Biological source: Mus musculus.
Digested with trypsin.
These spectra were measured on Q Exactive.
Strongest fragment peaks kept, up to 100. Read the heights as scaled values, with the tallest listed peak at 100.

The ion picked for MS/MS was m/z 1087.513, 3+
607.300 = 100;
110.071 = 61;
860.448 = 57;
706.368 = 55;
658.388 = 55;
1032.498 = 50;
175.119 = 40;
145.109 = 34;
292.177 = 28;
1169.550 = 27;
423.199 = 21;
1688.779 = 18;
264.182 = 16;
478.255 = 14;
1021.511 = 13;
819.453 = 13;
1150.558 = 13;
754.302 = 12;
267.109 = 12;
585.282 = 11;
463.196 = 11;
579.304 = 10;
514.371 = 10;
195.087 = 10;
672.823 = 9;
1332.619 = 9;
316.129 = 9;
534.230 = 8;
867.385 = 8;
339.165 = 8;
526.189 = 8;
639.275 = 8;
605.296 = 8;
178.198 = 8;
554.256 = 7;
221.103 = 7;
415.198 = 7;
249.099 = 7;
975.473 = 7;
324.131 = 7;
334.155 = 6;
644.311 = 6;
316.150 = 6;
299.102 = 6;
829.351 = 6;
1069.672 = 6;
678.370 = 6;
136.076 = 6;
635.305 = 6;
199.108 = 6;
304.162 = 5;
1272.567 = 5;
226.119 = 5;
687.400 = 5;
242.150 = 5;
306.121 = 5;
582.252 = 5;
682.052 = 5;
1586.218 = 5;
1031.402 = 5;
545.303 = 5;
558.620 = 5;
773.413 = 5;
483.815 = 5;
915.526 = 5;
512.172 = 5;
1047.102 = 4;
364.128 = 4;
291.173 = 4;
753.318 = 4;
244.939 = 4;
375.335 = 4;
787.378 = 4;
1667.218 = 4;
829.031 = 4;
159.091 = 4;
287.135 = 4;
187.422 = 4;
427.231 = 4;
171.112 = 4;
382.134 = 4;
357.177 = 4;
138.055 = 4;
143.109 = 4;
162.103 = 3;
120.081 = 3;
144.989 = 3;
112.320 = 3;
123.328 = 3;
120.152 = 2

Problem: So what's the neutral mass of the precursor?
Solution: M = (m/z − 1.00728) × 3 = 3259.517 Da.

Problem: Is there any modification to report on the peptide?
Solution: Yes. What should be reported: an iTRAQ 4-plex tag on the N-terminus.

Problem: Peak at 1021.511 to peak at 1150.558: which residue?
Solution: Difference 129.047, in line with glutamate (E) (residue mass 129.043).

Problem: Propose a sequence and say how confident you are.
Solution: [iTRAQ4plex]-FWEVISDEHGIDPTGTYHGDSDLQLER
Confidence in the match: 0.99

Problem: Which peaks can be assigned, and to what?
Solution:
m/z 175.119: y1
m/z 304.162: y2
m/z 545.303: y4
m/z 658.388: y5
m/z 773.413: y6
m/z 860.448: y7
m/z 975.473: y8
m/z 1032.498: y9
m/z 1169.550: y10
m/z 585.282: y10^2
m/z 1332.619: y11
m/z 1688.779: y15
m/z 292.177: b1
m/z 478.255: b2
m/z 607.300: b3
m/z 706.368: b4
m/z 819.453: b5
m/z 1021.511: b7
m/z 1150.558: b8
m/z 644.311: b9^2
m/z 672.823: b10^2
m/z 287.135: y2-NH3
m/z 635.305: b9-H2O^2
m/z 264.182: a1
m/z 579.304: a3
m/z 678.370: a4
m/z 171.112: internal GI
m/z 195.087: internal HG
m/z 199.108: internal PT
m/z 242.150: internal LQ
m/z 249.099: internal EH-H2O
m/z 267.109: internal EH
m/z 306.121: internal EHG-H2O
m/z 316.129: internal WE
m/z 316.150: internal ISD
m/z 324.131: internal EHG
m/z 357.177: internal DLQ
m/z 364.128: internal DEH-H2O
m/z 382.134: internal DEH
m/z 415.198: internal WEV
m/z 423.199: internal HGID
m/z 110.071: imm H
m/z 120.081: imm F
m/z 136.076: imm Y
m/z 159.091: imm W
m/z 145.109: cleaved tag

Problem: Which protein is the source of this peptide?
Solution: Tubulin beta-4A chain (Tubb4a, Q9D6F9), residues 20 to 46; the same sequence is also encoded elsewhere (other genes: 1).

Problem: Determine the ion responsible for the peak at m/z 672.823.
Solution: Identity of m/z 672.823: b10^2 - the first 10 residues (FWEVISDEHG), charge 2+.